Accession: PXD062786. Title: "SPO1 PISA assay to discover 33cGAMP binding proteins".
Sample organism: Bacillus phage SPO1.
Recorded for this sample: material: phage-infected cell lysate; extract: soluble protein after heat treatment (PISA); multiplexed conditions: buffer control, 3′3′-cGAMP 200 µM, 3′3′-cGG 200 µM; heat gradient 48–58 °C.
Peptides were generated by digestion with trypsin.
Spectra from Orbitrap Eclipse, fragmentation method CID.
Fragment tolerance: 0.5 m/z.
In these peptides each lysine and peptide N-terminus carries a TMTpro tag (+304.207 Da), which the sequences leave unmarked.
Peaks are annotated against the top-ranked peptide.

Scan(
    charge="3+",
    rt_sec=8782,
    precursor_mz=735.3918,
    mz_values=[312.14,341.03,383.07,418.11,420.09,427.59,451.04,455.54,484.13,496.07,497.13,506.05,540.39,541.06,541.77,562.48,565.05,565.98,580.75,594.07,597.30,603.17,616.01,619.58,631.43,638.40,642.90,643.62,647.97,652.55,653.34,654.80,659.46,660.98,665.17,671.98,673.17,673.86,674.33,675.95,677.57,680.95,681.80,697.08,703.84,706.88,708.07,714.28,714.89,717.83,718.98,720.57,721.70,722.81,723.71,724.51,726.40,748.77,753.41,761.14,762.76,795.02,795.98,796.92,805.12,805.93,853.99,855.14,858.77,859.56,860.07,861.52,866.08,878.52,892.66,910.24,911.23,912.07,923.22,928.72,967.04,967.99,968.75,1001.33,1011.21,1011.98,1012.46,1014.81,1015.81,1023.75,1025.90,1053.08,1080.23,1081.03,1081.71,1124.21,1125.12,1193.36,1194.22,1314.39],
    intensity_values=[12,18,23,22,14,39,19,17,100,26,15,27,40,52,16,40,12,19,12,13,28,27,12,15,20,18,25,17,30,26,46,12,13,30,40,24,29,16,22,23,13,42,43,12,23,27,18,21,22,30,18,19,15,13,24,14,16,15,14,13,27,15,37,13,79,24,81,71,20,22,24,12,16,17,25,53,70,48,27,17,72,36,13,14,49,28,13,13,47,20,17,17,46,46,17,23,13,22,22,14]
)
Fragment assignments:
383.07,y3 +AHR
496.07,y4 +L
680.95,y6 +GQ
795.98,y7 +D
910.24,y8 +N
455.54,y8²⁺
1011.21,y9 +T
506.05,y9²⁺
1124.21,y10 +L
562.48,y10²⁺
892.66,y16²⁺
420.09,b1 +D
853.99,b5
967.04,b6 +L
1080.23,b7 +L
1193.36,b8 +L
597.30,b8²⁺
647.97,b9²⁺ +T
911.23,b14²⁺
1015.81,b16²⁺ +AH
796.92,y7 isotope
967.99,b6 isotope
1125.12,y10 isotope
What it could be:
- DTEGFLLLTNDGQLAHR (prob. 99%)
Modified residues: only the fixed ones
Formula: C90[13C]7H155N25[15N]2O31
Theoretical neutral mass: 2203.1558 Da
Bond coverage: 11 of 16
Precursor neutral mass: 2203.154 Da
Order taken from the database: T2-F5, G12-Q13, A15-H16